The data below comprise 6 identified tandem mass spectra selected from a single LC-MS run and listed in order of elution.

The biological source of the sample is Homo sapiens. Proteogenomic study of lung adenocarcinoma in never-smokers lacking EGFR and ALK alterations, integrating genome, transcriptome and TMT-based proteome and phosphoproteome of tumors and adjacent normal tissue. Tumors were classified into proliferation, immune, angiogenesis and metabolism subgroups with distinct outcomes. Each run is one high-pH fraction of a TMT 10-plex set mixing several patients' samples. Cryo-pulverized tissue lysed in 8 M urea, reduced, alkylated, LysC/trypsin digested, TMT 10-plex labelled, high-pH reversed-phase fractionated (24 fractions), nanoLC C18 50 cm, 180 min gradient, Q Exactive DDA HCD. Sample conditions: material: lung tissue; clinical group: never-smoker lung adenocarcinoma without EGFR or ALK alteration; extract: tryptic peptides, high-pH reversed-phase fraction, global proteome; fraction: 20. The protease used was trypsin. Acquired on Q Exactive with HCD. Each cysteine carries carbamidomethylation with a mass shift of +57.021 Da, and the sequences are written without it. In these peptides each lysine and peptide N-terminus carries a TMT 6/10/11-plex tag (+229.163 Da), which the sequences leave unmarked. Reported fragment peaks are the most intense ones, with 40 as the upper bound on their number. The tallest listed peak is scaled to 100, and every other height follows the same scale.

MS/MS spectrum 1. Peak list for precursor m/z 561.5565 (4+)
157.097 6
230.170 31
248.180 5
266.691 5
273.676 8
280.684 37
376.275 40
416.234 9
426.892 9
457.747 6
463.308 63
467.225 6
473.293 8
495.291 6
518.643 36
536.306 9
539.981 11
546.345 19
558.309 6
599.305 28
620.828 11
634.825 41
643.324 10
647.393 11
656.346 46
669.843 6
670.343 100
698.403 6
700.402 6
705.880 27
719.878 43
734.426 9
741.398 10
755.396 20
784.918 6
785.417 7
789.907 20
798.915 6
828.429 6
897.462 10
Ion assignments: 376.275 [y1]; 463.308 [y2]; 280.684 [y3++]; 647.393 [y4]; 734.426 [y5]; 416.234 [b2]; 558.309 [b4]; 457.747 [b7++]; 599.305 [b10++]; 634.825 [b11++]; 670.343 [b12++]; 719.878 [b13++]; 755.396 [b14++]; 798.915 [b15++]; 897.462 [b7-NH3]; 789.907 [b15-H2O++]; 230.170 [tag ion]
Candidate peptides:
- GEAAAERPGEAAVASSPSK 99%

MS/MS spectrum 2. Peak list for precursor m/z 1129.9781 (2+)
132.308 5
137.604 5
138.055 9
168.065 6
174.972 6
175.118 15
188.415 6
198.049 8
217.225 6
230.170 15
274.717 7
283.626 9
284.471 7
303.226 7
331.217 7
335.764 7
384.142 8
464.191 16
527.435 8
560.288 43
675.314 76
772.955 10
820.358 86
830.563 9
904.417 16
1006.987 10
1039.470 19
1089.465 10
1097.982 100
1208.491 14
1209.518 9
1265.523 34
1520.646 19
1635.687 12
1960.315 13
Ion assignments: 175.118 [y1]; 464.191 [y3]; 820.358 [y6]; 1208.491 [y9]; 331.217 [b1]; 560.288 [b3]; 675.314 [b4]; 904.417 [b6]; 1520.646 [y12-CH4SO]; 303.226 [a1]; 1097.982 [prec-CH4SO++]; 230.170 [tag ion]
Candidate peptides:
- TNDDQTM[Oxidation]CLDINECER 99%

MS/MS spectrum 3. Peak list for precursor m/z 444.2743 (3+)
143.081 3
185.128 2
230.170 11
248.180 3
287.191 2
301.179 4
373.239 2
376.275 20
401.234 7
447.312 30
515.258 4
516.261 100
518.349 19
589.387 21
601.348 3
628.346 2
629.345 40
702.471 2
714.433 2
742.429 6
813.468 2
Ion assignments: 376.275 [y1]; 447.312 [y2]; 518.349 [y3]; 589.387 [y4]; 702.471 [y5]; 287.191 [b1]; 401.234 [b2]; 516.261 [b3]; 629.345 [b4]; 742.429 [b5]; 813.468 [b6]; 373.239 [a2]; 601.348 [a4]; 714.433 [a5]; 143.081 [int. AA]; 185.128 [int. IA]; 230.170 [tag ion]
Candidate peptides:
- GNDIIAAAK 99%

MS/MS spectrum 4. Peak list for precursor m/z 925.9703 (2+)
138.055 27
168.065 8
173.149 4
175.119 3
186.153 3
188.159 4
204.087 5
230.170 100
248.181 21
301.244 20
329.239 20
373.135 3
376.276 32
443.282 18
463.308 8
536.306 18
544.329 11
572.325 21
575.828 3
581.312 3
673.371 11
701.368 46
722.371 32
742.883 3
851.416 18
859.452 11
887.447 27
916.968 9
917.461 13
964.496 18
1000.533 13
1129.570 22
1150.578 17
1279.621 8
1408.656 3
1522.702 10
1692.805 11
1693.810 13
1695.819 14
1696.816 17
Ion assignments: 376.276 [y1]; 536.306 [y2]; 722.371 [y4]; 851.416 [y5]; 964.496 [y6]; 1150.578 [y7]; 1279.621 [y8]; 1408.656 [y9]; 1522.702 [y10]; 329.239 [b1]; 443.282 [b2]; 572.325 [b3]; 701.368 [b4]; 887.447 [b5]; 1000.533 [b6]; 1129.570 [b7]; 301.244 [a1]; 544.329 [a3]; 673.371 [a4]; 859.452 [a5]; 916.968 [prec-H2O++]; 917.461 [prec-NH3++]; 373.135 [int. NEE]; 230.170 [tag ion]
Candidate peptides:
- VNEEWLEGECK 99%

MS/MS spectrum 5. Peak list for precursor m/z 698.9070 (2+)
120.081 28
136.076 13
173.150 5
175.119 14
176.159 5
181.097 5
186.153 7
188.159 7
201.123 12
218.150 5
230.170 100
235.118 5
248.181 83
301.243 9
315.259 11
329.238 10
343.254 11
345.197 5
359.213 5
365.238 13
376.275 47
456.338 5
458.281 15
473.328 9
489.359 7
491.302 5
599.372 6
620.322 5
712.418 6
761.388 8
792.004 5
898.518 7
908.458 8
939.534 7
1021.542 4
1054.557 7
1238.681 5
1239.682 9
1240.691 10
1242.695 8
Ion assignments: 376.275 [y1]; 489.359 [y2]; 939.534 [y6]; 1054.557 [y7]; 343.254 [b1]; 458.281 [b2]; 761.388 [b5]; 908.458 [b6]; 1021.542 [b7]; 315.259 [a1]; 120.081 [imm. F]; 230.170 [tag ion]
Candidate peptides:
- LDSSEFLK 99%

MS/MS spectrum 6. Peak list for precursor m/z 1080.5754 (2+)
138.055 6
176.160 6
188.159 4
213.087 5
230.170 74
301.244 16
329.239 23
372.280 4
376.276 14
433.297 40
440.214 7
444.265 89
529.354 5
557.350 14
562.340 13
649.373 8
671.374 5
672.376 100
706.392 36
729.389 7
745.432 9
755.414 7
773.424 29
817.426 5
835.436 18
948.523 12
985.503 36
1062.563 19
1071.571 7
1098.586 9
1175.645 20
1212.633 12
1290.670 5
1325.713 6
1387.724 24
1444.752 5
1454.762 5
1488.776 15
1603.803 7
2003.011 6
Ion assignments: 376.276 [y1]; 433.297 [y2]; 562.340 [y3]; 649.373 [y4]; 706.392 [y5]; 835.436 [y6]; 948.523 [y7]; 1062.563 [y8]; 1175.645 [y9]; 1290.670 [y10]; 1387.724 [y11]; 1488.776 [y12]; 1603.803 [y13]; 329.239 [b1]; 444.265 [b2]; 557.350 [b3]; 672.376 [b4]; 773.424 [b5]; 985.503 [b7]; 1098.586 [b8]; 1212.633 [b9]; 1325.713 [b10]; 1454.762 [b11]; 817.426 [y6-H2O]; 755.414 [b5-H2O]; 301.244 [a1]; 529.354 [a3]; 745.432 [a5]; 1071.571 [prec-H2O++]; 213.087 [int. PD]; 440.214 [int. PDIN]; 230.170 [tag ion]
Candidate peptides:
- VDIDTPDINIEGSEGK 99%